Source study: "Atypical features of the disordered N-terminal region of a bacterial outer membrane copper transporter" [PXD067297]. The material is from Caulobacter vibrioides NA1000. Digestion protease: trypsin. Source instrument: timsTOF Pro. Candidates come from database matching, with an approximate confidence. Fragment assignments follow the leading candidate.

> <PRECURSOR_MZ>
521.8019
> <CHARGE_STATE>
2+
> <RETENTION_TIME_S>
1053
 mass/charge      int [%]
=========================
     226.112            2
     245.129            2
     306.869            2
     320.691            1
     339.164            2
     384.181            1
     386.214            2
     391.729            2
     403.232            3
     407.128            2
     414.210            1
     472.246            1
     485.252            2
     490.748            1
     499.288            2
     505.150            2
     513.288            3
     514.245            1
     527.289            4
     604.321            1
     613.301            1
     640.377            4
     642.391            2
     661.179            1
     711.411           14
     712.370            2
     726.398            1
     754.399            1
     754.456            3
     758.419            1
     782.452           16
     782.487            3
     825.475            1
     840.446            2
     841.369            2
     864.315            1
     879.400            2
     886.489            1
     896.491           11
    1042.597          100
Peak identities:
  403.232 y(4)
  886.489 y(8)
  414.210 b(3) +REQ
  527.289 b(4) +L
  640.377 b(5) +L
  320.691 b(5) 2+
  711.411 b(6) +A
  782.452 b(7) +A
  391.729 b(7) 2+
  896.491 b(8) +N
  499.288 y(5)-NH3
  386.214 a(3)
  754.456 a(7)
  513.288 prec-NH3 2+
  1042.597 prec
Ranking:
1. REQLLAANK, 99%
Elemental formula: C44H79N15O14; Theoretical neutral mass: 1041.5931 Da; Mass error: -3.7 ppm; Backbone bonds with an ion: 7 of 8; Protein match: Amidophosphoribosyltransferase (purF, A0A0H3C8U0); Position in protein: 418-426; Species: Caulobacter vibrioides; Peptide ends: one end was not made by the enzyme; Order taken from the database: E2-Q3